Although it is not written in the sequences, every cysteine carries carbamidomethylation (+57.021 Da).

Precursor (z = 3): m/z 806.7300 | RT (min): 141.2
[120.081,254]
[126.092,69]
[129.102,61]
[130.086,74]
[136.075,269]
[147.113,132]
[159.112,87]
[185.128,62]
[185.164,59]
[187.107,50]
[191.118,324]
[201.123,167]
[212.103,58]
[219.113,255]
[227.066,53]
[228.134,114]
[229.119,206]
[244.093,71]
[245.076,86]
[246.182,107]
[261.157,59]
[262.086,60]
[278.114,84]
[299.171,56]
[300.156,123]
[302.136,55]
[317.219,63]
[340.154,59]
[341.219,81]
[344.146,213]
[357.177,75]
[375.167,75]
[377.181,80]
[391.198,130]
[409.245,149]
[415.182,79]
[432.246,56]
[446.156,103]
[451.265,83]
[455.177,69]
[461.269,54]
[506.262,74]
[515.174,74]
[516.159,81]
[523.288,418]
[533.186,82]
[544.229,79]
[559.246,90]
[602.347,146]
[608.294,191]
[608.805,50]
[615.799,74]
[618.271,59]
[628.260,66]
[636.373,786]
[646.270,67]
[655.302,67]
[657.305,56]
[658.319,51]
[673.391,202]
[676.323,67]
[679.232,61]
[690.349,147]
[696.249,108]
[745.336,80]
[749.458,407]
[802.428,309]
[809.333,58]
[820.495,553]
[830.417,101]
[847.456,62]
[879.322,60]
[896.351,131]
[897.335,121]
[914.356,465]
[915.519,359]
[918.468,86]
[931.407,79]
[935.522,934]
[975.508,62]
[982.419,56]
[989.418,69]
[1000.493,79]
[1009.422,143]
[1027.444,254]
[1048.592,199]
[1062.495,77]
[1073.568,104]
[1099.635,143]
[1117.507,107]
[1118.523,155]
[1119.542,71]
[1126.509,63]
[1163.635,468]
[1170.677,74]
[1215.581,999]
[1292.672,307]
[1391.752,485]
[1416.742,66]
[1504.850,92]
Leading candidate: AFYSNSN[Deamidated]EIVEDLDAIINYVK (toss-up, 55%); or AFYSN[Deamidated]SNEIVEDLDAIINYVK (toss-up, 40%)
The fragments leave the site open.
Protein's organism: Staphylococcus aureus
Peak annotations for the first candidate: 120.081: immonium F, 129.102: y1-H2O, 130.086: y1-NH3, 136.075: immonium Y, 147.113: y1, 185.128: internal AI, 191.118: a2, 201.123: internal VE-CO, 219.113: b2, 227.066: internal N[Deamidated]E-H2O, 228.134: internal IN, 229.119: internal VE, 245.076: internal N[Deamidated]E, 246.182: y2, 278.114: internal NY, 300.156: internal LDA, 341.219: internal IIN, 344.146: internal VED, 377.181: internal NYV, 391.198: internal INY, 409.245: y3, 415.182: internal DLDA, 446.156: internal NSN[Deamidated]E, 506.262: y4-NH3, 523.288: y4, 636.373: y5, 749.458: y6, 820.495: y7, 896.351: b8-H2O, 897.335: b8-NH3, 914.356: b8, 918.468: y16++, 935.522: y8, 1009.422: b9-H2O, 1027.444: b9, 1048.592: y9, 1126.509: b10, 1163.635: y10, 1292.672: y11, 1391.752: y12, 1504.850: y13

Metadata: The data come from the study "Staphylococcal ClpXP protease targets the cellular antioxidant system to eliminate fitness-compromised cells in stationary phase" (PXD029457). The sample was obtained from Staphylococcus aureus. The digesting enzyme was trypsin. The measurements were made on Orbitrap Fusion Lumos.